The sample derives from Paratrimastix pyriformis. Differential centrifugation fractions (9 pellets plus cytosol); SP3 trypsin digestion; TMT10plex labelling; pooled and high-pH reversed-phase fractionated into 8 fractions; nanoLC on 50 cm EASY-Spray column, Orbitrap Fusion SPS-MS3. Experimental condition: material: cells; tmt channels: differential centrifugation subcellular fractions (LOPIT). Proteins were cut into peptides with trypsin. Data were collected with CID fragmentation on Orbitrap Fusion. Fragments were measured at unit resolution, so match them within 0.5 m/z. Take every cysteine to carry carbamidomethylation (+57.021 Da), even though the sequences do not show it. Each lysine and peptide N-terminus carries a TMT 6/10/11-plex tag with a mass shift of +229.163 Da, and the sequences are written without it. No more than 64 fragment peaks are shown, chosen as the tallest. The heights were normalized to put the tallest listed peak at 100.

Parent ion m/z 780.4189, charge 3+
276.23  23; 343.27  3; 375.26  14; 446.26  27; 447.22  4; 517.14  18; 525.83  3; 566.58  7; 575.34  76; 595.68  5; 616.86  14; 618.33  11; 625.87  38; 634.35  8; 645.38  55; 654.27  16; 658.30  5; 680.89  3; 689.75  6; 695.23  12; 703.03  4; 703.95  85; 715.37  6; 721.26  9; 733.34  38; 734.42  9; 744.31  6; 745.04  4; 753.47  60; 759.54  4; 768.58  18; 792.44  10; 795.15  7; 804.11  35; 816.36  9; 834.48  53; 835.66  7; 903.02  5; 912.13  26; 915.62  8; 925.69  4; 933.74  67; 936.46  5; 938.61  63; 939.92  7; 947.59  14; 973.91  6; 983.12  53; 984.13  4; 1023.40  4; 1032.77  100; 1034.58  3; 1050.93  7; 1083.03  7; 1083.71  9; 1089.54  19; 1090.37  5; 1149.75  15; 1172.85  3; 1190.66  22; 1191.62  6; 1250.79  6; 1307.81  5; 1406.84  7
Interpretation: IGSFSAGSNVTGVVTDTAAVTR
ID confidence: 0.99
Other candidates: none
PTMs: only the fixed ones; Precursor mass error: +0.7 ppm; Explained intensity: 91%; Source protein: Cysteine desulfurase (PAPYR_6160, A0ABQ8UIG4); Residues: 206-227; Taxon: Paratrimastix pyriformis
Peak labels: y2 = 276.23, b1 = 343.27, y3 = 375.26, y4 = 446.26, y4 isotope = 447.22, y5 or y10^2 = 517.14, b10^2 = 575.34, b11-H2O^2 = 616.86, y6 = 618.33, b11^2 = 625.87, b4 = 634.35, y13^2 = 645.38, b12^2 = 654.27, b13-H2O^2 = 695.23, b13^2 = 703.95, y7-H2O = 715.37, b5 = 721.26, y7 = 733.34, y7 isotope = 734.42, b14^2 = 753.47, b6 = 792.44, b15-H2O^2 = 795.15, b15^2 = 804.11, y8-H2O = 816.36, y8 = 834.48, y8 isotope = 835.66, b17-H2O^2 = 903.02, b17^2 = 912.13, y9-H2O = 915.62, y9 = 933.74, b8 = 936.46, b18-H2O^2 = 938.61, b18^2 = 947.59, b19^2 = 983.12, b20^2 or y10 = 1032.77, b21^2 = 1083.03, y11 = 1089.54, y11 isotope = 1090.37, b10 = 1149.75, y12 = 1190.66, y12 isotope = 1191.62, b11 = 1250.79, b12 = 1307.81, b13 = 1406.84